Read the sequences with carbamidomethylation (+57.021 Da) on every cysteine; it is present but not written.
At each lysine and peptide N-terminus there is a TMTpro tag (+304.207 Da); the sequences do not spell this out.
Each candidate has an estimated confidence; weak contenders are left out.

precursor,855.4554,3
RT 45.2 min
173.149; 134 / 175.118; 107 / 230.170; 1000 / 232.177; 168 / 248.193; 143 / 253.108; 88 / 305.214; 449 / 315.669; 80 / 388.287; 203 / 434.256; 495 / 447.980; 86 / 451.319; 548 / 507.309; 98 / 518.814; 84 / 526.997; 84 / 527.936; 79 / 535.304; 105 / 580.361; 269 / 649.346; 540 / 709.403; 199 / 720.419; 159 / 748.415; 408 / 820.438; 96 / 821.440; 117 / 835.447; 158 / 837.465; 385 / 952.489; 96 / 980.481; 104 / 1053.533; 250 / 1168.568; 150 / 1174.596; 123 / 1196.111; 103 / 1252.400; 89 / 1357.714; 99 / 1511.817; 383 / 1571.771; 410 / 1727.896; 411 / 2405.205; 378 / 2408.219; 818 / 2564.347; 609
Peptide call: ETNVSKEDTDQEEK
Estimated confidence: secure
Other possibilities: nothing close
Mods: only the fixed ones | Mass error: +0.3 ppm | Share of listed intensity explained: 56% | Bond coverage: 12 of 13 | Source protein: PC4 and SFRS1-interacting protein (Psip1, Q99JF8) | Position in protein: 114-127 | Order not fixed by the main ion series: K6-E7
Explained peaks:
mz,ion
451.319,y1
580.361,y2
709.403,y3
837.465,y4
952.489,y5
1053.533,y6
1168.568,y7
434.256,b1
535.304,b2
649.346,b3
748.415,b4
835.447,b5
1511.817,b8
1727.896,b10
820.438,y4-NH3
507.309,a2
720.419,a4
2564.347,precursor
305.214,intact tag

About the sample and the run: The sample analysed here came from Mus musculus. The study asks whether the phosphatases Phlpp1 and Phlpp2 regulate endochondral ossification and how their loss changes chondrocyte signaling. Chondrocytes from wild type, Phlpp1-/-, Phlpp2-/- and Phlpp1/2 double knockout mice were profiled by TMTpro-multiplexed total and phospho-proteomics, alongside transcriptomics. Sample conditions: material: chondrocytes; extract: total protein (unenriched); fraction: 03. Proteins were subjected to digestion with trypsin. For these measurements the instrument was Orbitrap Fusion Lumos.